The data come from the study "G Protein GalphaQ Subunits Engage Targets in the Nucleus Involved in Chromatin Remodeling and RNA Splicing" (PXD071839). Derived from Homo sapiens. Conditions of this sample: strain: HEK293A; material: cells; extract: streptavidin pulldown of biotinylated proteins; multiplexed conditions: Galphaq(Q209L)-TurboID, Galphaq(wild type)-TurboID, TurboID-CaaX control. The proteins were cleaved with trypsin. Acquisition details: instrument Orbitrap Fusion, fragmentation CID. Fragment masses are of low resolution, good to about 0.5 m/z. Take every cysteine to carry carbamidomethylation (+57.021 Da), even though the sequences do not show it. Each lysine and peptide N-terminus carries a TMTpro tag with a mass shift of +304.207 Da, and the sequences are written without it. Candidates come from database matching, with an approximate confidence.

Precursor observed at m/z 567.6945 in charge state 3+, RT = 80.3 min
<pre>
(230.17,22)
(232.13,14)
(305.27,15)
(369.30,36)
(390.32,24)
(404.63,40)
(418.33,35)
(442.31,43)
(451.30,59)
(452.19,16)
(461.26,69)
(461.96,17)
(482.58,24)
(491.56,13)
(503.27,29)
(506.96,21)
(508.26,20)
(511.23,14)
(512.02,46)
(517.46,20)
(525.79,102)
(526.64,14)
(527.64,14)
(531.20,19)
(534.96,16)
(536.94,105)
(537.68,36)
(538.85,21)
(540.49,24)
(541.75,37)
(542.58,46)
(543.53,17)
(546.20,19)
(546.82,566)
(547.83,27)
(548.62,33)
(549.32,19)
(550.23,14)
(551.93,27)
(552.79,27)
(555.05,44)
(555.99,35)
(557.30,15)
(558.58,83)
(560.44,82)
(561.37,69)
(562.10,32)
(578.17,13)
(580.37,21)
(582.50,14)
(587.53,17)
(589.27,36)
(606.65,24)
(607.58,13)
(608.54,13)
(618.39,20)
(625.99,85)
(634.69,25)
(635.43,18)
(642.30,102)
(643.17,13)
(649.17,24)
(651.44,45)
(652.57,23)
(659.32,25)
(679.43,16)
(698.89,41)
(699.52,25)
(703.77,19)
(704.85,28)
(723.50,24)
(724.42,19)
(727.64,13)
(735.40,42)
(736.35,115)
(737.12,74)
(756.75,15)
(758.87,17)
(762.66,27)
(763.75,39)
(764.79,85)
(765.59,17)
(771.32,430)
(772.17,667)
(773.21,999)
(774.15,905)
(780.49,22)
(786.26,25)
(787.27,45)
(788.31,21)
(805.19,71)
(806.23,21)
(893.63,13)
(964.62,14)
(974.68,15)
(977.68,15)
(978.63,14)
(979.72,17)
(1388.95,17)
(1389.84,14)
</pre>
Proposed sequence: KALEAEK
Posterior probability: 0.90
Formula: C58[13C]21H136N12[15N]6O21
Monoisotopic mass: 1700.0654 Da
Precursor mass error: -2.2 ppm
Explained intensity: 6%
From protein: Pleckstrin homology domain-containing family A member 5 (PLEKHA5, Q9HAU0)
Stretches of unproven order: A2-E4
Explained peaks: b1 2+ at 369.30, y1 at 451.30, y1 iso1 at 452.19, b4 2+ at 525.79, y2 at 580.37, b6 2+ at 625.99, y3 at 651.44, y3 iso1 at 652.57